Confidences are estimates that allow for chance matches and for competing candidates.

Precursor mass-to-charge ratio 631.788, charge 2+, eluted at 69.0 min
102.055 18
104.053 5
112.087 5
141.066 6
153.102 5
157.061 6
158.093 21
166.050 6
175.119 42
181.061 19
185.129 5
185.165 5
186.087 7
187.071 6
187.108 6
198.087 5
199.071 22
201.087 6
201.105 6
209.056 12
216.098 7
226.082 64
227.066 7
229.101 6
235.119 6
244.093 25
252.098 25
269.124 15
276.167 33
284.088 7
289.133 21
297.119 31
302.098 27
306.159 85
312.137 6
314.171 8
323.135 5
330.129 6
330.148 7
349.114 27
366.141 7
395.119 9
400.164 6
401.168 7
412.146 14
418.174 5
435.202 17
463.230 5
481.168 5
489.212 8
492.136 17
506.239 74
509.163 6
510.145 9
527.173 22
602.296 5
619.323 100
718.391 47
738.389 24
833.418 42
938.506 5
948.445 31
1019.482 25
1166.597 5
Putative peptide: ENADDVIAEMR
Confidence: almost certain
Also possible: nothing close
Modified residues: none
Calculated mass: 1261.5609 Da
Explained intensity: 71%
Protein's organism: Staphylococcus aureus
Assignments: {"y5": 619.323, "y2": 306.159, "y4": 506.239, "b2-H2O": 226.082, "y6": 718.391, "y1": 175.119, "y7": 833.418, "b3-H2O": 297.119, "y8": 948.445, "ADD internal": 302.098, "b2": 244.093, "y9": 1019.482, "b5-H2O": 527.173, "y2-NH3": 289.133, "y1-NH3": 158.093, "a1": 102.055, "y3": 435.202, "b4-H2O": 412.146, "IAE internal": 314.171, "y4-NH3": 489.212, "NA internal": 186.087, "b2-NH3": 227.066, "a2": 216.098, "ADDV internal": 401.168, "AE internal": 201.087, "AD internal": 187.071, "DDV internal": 330.129, "y5-NH3": 602.296, "imm M": 104.053, "IA internal": 185.129, "y3-NH3": 418.174, "imm R-NH3": 112.087}

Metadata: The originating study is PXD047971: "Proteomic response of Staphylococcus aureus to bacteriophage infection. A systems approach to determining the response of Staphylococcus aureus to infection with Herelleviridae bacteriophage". Taxon: Staphylococcus aureus. Sample conditions: strain: SA191REV (sequence type 239); material: cells; medium: LB. The proteins underwent trypsin digestion. Recorded on Q Exactive HF.